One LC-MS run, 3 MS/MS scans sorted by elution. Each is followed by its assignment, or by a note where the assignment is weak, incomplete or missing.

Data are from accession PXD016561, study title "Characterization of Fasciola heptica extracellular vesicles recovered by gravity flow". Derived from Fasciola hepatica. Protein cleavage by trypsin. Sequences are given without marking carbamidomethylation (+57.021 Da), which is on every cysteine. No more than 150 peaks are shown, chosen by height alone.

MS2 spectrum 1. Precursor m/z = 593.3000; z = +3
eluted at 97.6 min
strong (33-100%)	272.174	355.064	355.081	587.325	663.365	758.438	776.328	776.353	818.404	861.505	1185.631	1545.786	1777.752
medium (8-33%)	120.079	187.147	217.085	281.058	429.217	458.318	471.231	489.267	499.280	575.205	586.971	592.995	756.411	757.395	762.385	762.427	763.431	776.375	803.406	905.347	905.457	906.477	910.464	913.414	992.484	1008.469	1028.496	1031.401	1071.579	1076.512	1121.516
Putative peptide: no reliable match

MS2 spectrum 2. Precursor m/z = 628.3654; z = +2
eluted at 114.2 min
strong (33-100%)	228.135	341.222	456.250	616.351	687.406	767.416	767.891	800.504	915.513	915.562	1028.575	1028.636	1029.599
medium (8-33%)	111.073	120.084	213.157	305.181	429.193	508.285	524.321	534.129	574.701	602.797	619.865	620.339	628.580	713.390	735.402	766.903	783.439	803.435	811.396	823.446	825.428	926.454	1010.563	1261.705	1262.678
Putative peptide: NLIDLAELQVK - 0.70 or other - 0.30
Interpreted peaks:
m/z 228.135: b2
m/z 341.222: b3
m/z 456.250: b4
m/z 619.865: p-NH3²⁺
m/z 687.406: y6
m/z 800.504: y7
m/z 915.513: y8
m/z 1010.563: b9

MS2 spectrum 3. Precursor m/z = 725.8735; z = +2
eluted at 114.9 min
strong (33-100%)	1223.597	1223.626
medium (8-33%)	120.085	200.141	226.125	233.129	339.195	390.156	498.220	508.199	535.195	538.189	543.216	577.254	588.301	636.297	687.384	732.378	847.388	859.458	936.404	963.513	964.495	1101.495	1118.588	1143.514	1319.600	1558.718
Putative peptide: NIPYFEVPTGWK - 0.50 or other - 0.50
Interpreted peaks:
m/z 200.141: a2
m/z 687.384: y6
m/z 963.513: y8
m/z 1223.597: y10